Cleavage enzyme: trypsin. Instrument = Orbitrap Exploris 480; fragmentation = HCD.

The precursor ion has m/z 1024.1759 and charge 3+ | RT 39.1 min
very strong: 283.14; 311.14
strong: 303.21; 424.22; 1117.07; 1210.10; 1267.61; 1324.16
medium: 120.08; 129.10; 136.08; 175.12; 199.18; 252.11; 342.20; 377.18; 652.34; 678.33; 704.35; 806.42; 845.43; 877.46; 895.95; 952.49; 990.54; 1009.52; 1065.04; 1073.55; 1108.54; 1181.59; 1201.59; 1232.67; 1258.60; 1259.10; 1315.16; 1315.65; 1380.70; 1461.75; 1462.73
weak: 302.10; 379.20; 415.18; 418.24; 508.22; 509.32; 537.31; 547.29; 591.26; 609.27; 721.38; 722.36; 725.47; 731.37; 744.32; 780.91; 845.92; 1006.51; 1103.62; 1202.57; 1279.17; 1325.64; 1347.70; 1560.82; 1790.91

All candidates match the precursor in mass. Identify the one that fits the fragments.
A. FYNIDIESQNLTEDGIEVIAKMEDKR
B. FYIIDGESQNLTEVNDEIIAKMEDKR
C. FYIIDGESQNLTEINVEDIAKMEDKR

Option B, FYIIDGESQNLTEVNDEIIAKMEDKR.

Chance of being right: 99%
Explained peaks:
ion	m/z
imm F	120.08
imm Y	136.08
y1	175.12
a2	283.14
int DGE	302.10
y2	303.21
b2	311.14
int IID	342.20
y3	418.24
b3	424.22
a4	509.32
b4	537.31
y4	547.29
b5	652.34
y5	678.33
y12-18(2+)	722.36
y12(2+)	731.37
y13(2+)	780.91
y6	806.42
y14(2+)	845.43
y7	877.46
y15(2+)	895.95
y16(2+)	952.49
y8	990.54
y17(2+)	1009.52
y18-17(2+)	1065.04
y18(2+)	1073.55
y9	1103.62
y19-17(2+)	1108.54
y19(2+)	1117.07
y20(2+)	1181.59
y21-17(2+)	1201.59
y21(2+)	1210.10
y10	1232.67
y22-18(2+)	1258.60
y22-17(2+)	1259.10
y22(2+)	1267.61
y23-18(2+)	1315.16
y23-17(2+)	1315.65
y23(2+)	1324.16
y11	1347.70
y24(2+)	1380.70
y12	1461.75
y13	1560.82
y15	1790.91